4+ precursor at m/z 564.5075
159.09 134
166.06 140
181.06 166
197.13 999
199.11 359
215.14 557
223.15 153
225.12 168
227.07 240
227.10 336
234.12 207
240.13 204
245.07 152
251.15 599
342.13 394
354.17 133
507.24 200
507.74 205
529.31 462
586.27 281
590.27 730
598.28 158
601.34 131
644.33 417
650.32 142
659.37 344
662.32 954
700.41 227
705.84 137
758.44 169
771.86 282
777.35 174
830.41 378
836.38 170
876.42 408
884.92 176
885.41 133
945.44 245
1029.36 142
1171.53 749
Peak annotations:
529.31: y4+
644.33: y5+ +D
830.41: y6+ +W
945.44: y7+ +D
1171.53: y9+ +PE
586.27: y9++
650.32: y10++ +K
771.86: y12++ +DQ
836.38: y13++ +E
590.27: y14+++ +P
705.84: y11-NH3++
225.12: b2-H2O+
354.17: b3-H2O+
215.14: a2+
199.11: int(PE-CO)
227.07: int(ED-H2O)
227.10: int(PE)
245.07: int(ED)
342.13: int(EDP)
598.28: int(PEDQK)
159.09: imm W
Peptide call: EIEDPEDQKPEDWDERPK
Probability correct: 99%
Calculated mass: 2254.0026 Da
Matched intensity: 54%
Backbone bonds with an ion: 9 of 17
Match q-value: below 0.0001
Species: Canis lupus
Residues whose order the peaks leave open: E1-D4, D7-Q8, P10-E11, E15-K18

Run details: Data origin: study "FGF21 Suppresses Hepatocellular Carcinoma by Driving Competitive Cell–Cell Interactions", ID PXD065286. The sample was obtained from Canis lupus familiaris. The digest was prepared with trypsin. Spectra were acquired on Q Exactive.